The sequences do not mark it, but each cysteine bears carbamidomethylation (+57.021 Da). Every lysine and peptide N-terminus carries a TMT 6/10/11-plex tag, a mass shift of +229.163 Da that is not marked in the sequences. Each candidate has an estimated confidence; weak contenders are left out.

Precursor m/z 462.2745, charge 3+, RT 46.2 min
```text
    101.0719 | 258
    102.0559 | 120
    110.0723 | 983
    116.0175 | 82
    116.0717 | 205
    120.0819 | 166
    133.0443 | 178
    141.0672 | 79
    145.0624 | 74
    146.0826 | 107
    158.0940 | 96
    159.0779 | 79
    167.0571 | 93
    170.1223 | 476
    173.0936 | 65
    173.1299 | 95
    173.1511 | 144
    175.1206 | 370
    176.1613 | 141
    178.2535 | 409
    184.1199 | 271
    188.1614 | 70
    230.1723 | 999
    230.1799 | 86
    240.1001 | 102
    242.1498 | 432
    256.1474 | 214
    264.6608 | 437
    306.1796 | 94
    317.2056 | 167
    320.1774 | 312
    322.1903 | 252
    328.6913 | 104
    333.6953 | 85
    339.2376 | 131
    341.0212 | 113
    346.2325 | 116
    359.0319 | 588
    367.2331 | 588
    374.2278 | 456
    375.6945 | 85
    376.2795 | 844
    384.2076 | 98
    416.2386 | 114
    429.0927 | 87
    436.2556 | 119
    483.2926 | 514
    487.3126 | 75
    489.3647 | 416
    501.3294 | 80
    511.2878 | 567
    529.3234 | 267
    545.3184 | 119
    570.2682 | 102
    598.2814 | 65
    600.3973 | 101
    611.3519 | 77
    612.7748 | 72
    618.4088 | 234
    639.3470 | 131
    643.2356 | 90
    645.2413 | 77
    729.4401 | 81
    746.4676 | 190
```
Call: SGHQQELK (prob. 0.99)
Calculated mass: 1383.7876 Da
Mass error: +10.1 ppm
Explained intensity: 48%
Bonds covered: 7 of 7
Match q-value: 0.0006
From protein: GHMP kinase (Dhaf_1308, B8G246)
Species: Desulfitobacterium hafniense
Termini: one end was not made by the enzyme
Residues the ladder does not order: none
Explained peaks: y1+ at 376.28, y2+ at 489.36, y3+ at 618.41, y4+ at 746.47, b1+ at 317.21, b2+ at 374.23, b3+ at 511.29, b3++ at 256.15, b4+ at 639.35, b4++ at 320.18, b5++ at 384.21, y3-H2O+ at 600.40, y4-NH3+ at 729.44, b5-NH3++ at 375.69, a2+ at 346.23, a3+ at 483.29, a4+ at 611.35, imm(Q) at 101.07, imm(E) at 102.06, imm(H) at 110.07, tag ion at 230.17

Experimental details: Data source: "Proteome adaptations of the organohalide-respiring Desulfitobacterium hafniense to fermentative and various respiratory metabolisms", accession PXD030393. The material is from Desulfitobacterium hafniense DCB-2. Experimental condition: strain: DCB-2; material: cells; extract: OFF-Gel peptide fraction; fraction: 09. Enzyme used for proteolysis: trypsin. Instrument used: Orbitrap Fusion Lumos. Fragmentation used: HCD.